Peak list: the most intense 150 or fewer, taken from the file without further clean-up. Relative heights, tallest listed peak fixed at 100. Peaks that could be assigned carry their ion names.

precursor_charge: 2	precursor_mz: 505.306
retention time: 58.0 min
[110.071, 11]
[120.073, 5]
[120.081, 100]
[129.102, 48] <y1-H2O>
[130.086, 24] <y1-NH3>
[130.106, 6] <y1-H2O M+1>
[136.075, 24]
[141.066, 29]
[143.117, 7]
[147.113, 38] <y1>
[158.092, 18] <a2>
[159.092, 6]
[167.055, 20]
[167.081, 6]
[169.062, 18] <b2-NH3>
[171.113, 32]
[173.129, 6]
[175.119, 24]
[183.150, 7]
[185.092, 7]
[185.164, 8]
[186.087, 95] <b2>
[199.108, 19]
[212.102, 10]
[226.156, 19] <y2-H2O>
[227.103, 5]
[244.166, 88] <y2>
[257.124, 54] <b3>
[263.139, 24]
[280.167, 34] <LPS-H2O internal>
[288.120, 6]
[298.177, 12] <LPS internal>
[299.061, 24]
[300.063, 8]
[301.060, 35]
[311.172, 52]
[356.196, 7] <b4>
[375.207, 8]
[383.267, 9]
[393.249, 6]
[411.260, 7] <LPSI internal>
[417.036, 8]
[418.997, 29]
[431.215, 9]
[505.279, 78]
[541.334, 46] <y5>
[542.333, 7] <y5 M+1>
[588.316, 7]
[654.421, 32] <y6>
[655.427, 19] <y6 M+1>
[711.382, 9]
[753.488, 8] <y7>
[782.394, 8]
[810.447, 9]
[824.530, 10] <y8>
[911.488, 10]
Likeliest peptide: ANAVLPSIPK
P(correct): 99%
Also possible: none
Elemental formula: C46H80N12O13; Explained intensity: 47%; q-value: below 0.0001; Taxon: Solanum lycopersicum; Neutral mass: 1008.597 Da; Order not fixed by the main ion series: A1-N2, P6-I8

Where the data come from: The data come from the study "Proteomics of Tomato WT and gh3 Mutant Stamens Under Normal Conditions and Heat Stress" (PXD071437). The biological source of the sample is Solanum lycopersicum. Sample conditions: strain: Micro-Tom; material: stamens from 10 mm floral buds. Protein digestion was performed with trypsin. MS/MS acquired on Q Exactive.